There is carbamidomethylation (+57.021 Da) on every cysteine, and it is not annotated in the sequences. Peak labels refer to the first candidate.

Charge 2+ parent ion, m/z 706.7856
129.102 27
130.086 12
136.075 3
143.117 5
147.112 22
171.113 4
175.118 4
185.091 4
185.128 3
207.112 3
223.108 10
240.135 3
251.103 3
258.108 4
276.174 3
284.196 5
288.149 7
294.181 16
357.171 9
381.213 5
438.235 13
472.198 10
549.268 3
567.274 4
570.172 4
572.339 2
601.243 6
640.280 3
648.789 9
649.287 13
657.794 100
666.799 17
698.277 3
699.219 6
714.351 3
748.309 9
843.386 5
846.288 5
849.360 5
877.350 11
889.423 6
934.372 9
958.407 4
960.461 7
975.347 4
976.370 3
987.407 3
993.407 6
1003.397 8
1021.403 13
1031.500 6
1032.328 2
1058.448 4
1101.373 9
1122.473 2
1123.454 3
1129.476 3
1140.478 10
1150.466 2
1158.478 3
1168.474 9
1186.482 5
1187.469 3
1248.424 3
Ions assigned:
  147.112 y1 +K
  294.181 y2 +F
  381.213 y3 +S
  438.235 y4 +G
  567.274 y5 +E
  714.351 y6 +F
  843.386 y7 +E
  958.407 y8 +D
  288.149 b2 +RM
  570.172 b4 +S(ph)D
  699.219 b5 +E
  846.288 b6 +F
  129.102 y1-H2O
  130.086 y1-NH3
  549.268 y5-H2O
  1158.478 y10-H3PO4
  357.171 b3-H3PO4
  472.198 b4-H3PO4
  601.243 b5-H3PO4
  748.309 b6-H3PO4
  877.350 b7-H3PO4
  934.372 b8-H3PO4
  1021.403 b9-H3PO4
  1101.373 b9-H2O
  1168.474 b10-H3PO4
  1248.424 b10-H2O
  657.794 parent-H3PO4++
  698.277 parent-NH3++
Best match: RMS(ph)DEFEGSFK
Estimated confidence: 99%
Competing matches: none in contention
Modified residues: phosphorylation on S3
Chemical formula: C57H86N15O23PS
Backbone bonds with an ion: 9 of 10
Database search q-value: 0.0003
From protein: Bcl2-associated agonist of cell death (Bad, Q61337)
Position in protein: 153-163
Organism: Mus musculus
Residues the ladder does not order: R1-M2

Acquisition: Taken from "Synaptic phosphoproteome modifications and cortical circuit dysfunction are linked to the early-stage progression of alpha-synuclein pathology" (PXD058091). In terms of species, the sample is from Mus musculus. The sample: strain: C57; material: sensorimotor cortex homogenate; treatment: monomeric alpha-synuclein (control); time: 3 months post-injection; extract: phosphopeptide enrichment (PolyMAC). Enzyme: trypsin. The fragmentation method was HCD, and the measurements were made on Orbitrap Fusion Lumos.